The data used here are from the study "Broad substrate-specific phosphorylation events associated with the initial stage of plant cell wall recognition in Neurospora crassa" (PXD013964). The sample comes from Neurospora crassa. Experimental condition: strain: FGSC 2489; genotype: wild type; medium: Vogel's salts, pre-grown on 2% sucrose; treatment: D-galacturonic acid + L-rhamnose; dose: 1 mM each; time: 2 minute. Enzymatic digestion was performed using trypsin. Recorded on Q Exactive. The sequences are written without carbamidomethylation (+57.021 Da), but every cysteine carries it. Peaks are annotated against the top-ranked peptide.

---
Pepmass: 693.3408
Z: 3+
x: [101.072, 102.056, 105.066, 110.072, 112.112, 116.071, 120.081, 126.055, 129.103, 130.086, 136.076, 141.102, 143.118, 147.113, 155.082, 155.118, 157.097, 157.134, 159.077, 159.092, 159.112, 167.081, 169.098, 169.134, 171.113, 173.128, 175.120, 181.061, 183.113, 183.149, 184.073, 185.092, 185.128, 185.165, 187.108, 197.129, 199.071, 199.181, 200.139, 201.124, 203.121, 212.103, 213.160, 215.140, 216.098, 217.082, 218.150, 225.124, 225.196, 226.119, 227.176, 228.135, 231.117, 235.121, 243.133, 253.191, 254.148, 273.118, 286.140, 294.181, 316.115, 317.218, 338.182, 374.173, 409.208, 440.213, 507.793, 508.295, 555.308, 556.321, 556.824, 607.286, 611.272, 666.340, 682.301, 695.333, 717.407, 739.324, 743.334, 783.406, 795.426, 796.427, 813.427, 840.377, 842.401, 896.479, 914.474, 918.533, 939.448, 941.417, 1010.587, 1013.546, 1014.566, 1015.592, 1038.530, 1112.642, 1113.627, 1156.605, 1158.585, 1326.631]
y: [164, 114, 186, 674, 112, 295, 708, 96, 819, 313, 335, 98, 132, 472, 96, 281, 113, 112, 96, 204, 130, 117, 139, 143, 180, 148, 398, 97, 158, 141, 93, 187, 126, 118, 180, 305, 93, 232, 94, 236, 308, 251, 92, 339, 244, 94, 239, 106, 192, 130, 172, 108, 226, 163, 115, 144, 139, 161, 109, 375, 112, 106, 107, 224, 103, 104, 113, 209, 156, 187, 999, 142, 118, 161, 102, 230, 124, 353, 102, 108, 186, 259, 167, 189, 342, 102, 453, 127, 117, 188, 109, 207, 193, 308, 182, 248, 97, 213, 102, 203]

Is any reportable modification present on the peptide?
Modifications to report: none.

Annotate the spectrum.
y1 at 147.113 | y2 at 294.181 | y3 at 409.208 | y5 at 611.272 | y6 at 682.301 | y7 at 739.324 | y8 at 840.377 | y9 at 941.417 | b2 at 187.108 | b6 at 695.333 | b7 at 842.401 | b8 at 939.448 | b9 at 1038.530 | y1-H2O at 129.103 | y1-NH3 at 130.086 | b2-H2O at 169.098 | a2 at 159.112 | int(GAS) at 216.098 | imm(E) at 102.056 | imm(H) at 110.072 | imm(F) at 120.081

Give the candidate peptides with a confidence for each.
1. VSEELHFPVVTTGASDDFK 99%

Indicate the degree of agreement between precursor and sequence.
Using the theoretical m/z of 693.3407, one obtains an error of +0.1 ppm.

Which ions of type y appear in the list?
y1, y2, y3, y5, y6, y7, y8 and y9.

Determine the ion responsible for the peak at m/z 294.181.
m/z: 294.181 | Ion: y2 | Description: the last 2 residues (FK), charge 1+

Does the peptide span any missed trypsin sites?
Missed sites: 0.